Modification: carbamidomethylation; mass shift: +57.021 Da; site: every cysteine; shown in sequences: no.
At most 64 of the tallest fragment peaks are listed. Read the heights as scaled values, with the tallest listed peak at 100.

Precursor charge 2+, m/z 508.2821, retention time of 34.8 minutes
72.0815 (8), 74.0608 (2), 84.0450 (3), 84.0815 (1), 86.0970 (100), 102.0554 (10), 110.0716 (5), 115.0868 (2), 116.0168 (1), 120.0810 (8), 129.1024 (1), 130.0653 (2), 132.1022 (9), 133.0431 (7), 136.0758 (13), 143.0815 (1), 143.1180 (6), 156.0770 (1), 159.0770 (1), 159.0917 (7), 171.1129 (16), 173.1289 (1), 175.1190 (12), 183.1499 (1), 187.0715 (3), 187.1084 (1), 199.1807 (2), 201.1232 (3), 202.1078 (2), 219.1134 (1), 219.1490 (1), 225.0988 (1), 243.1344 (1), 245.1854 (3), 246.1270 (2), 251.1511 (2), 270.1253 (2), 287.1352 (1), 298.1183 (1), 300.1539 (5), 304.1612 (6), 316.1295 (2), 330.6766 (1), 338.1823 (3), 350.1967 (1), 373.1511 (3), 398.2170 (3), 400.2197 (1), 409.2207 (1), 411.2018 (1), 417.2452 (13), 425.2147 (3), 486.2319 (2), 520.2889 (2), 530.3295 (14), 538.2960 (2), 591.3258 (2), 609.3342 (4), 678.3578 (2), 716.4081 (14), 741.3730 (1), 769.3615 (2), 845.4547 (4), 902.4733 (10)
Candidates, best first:
- LGEWLLER (99%)
Chemical formula: C47H74N12O13; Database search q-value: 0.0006; Order taken from the database: none
Matched peaks: {"imm. E-H2O": 84.0450, "imm. L/I": 86.0970, "imm. E": 102.0554, "a2": 143.1180, "int GE-CO": 159.0770, "imm. W": 159.0917, "b2": 171.1129, "y1": 175.1190, "int GE": 187.0715, "int LE": 243.1344, "y2-NH3": 287.1352, "int EW-H2O": 298.1183, "b3": 300.1539, "y2": 304.1612, "int EW": 316.1295, "y5-NH3++": 350.1967, "int GEW": 373.1511, "y3-NH3": 400.2197, "y3": 417.2452, "b4": 486.2319, "y4": 530.3295, "y5": 716.4081, "y6": 845.4547, "y7": 902.4733}

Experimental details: Cleavage enzyme: trypsin. Data were collected with HCD fragmentation on Q Exactive.